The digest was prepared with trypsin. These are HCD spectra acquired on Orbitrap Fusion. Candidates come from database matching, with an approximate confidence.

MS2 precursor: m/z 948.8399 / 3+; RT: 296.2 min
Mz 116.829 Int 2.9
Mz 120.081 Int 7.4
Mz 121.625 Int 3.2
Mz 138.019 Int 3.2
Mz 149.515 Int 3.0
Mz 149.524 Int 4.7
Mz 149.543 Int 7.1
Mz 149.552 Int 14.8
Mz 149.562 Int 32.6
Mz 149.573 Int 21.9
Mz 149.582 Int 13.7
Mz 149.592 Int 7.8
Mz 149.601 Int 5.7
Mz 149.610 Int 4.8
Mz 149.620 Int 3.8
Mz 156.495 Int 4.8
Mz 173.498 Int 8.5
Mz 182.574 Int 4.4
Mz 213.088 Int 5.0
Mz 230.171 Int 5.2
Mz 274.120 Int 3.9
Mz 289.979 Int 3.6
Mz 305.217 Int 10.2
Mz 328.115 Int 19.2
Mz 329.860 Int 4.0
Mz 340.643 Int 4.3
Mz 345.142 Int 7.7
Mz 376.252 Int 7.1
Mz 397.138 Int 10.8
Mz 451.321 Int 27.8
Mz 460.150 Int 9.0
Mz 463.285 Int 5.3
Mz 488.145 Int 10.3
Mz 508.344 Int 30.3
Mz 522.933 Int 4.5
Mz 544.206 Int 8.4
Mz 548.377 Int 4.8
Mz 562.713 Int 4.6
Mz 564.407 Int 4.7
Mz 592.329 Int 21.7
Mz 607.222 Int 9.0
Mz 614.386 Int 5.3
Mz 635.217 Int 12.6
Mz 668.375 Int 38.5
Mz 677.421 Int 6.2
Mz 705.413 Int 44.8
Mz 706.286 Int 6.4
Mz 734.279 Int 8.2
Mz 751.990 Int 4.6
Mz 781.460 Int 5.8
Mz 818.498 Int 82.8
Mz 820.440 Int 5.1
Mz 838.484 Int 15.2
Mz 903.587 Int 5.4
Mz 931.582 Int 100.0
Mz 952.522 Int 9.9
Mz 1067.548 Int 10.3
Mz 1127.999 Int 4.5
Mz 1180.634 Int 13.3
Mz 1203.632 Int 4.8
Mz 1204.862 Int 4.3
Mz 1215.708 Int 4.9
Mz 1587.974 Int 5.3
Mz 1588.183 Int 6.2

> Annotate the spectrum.
y1 +K[TMTpro] = 451.32, y2 +G = 508.34, y3 +C[Carbamidomethyl] = 668.38, y4 +L = 781.46, y5 +G = 838.48, y6 +N = 952.52, y7 +D = 1067.55, y8 +L = 1180.63, b1 +[TMTpro]-A = 376.25, b2 +S = 463.29, b3 +E = 592.33, b4 +L = 705.41, b5 +L = 818.50, b6 +I = 931.58, a4 = 677.42, a6 = 903.59, int PD = 213.09, int PDD = 328.12, int PDDC[Carbamidomethyl] = 488.15, int PDDC[Carbamidomethyl]F = 635.22, int PDDC[Carbamidomethyl]FV = 734.28, immonium F = 120.08, whole tag = 305.22

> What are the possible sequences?
[TMTpro]-ASELLIPDDC[Carbamidomethyl]FVLDNGLC[Carbamidomethyl]GK[TMTpro]
Match probability: 90%

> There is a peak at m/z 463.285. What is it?
m/z 463.285 is b2: the first 2 residues (AS), charge 1+.